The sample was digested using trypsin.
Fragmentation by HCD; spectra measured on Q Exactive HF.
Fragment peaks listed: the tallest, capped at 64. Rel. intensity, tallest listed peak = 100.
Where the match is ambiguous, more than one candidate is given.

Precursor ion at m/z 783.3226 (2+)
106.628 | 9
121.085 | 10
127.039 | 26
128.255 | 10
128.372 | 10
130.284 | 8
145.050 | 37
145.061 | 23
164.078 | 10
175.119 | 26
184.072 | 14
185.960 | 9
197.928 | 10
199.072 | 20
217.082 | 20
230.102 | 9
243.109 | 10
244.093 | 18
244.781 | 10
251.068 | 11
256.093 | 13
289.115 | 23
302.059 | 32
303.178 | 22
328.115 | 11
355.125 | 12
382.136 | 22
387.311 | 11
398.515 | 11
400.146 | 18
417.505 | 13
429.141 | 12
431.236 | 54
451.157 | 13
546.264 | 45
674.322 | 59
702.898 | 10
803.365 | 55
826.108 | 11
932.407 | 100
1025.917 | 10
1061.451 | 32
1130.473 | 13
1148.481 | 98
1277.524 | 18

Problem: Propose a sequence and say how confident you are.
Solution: GSGSESEEEQDQQR
How sure: near certain
Other contenders: none close

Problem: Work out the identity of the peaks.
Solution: y1 +R 175.119 | y2 +Q 303.178 | y3 +Q 431.236 | y4 +D 546.264 | y5 +Q 674.322 | y6 +E 803.365 | y7 +E 932.407 | y8 +E 1061.451 | y9 +S 1148.481 | y10 +E 1277.524 | b2 +GS 145.061 | b4 +GS 289.115 | y9-18 1130.473 | b3-18 184.072 | b5-18 400.146 | int SE-18 199.072 | int SE 217.082 | int QD 244.093

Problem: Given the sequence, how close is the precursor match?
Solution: The error is +4.4 ppm relative to the theoretical m/z of 783.3191.

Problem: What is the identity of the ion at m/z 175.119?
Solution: m/z: 175.119 | Ion: y1 | Description: the last residue (R), charge 1+